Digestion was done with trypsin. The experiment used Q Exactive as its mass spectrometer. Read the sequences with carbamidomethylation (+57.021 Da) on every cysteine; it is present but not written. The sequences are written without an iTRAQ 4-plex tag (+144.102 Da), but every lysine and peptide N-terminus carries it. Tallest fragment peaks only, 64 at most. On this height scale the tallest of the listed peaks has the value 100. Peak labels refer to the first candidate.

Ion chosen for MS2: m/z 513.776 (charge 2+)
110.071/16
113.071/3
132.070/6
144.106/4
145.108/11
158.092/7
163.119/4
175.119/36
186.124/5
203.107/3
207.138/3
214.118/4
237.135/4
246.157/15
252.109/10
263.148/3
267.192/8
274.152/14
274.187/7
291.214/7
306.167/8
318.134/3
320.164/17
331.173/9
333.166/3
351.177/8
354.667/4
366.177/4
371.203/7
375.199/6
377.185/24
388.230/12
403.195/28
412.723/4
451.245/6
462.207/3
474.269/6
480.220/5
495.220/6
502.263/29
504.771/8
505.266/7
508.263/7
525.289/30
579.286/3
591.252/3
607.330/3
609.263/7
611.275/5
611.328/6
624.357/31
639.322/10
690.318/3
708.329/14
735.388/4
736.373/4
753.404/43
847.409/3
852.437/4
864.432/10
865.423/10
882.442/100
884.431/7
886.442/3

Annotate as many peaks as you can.
y1 at 175.119, y2 at 274.187, y3 at 388.230, y4 at 525.289, y4++ at 263.148, y5 at 624.357, y6 at 753.404, b1 at 274.152, b2 at 403.195, b3 at 502.263, b4 at 639.322, b4++ at 320.164, b5++ at 377.185, b6 at 852.437, y1-NH3 at 158.092, y3-NH3 at 371.203, y4-NH3 at 508.263, y5-NH3 at 607.330, y6-H2O at 735.388, y6-NH3 at 736.373, a1 at 246.157, a2 at 375.199, a3 at 474.269, a4 at 611.328, precursor-H2O++ at 504.771, precursor-NH3++ at 505.266, int NV-CO at 186.124, int NV at 214.118, int VH at 237.135, int HN at 252.109, int VHN at 351.177, int EVH at 366.177, int EVHN at 480.220, immonium H at 110.071, intact tag at 145.108

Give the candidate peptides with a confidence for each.
EEVHNVR
Assignment confidence: near certain
Runners-up: none close

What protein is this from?
Pyruvate dehydrogenase E1 component subunit alpha, testis-specific form, mitochondrial (Pdha2, P35487), residues 306 to 312.

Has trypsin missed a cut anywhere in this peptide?
Zero.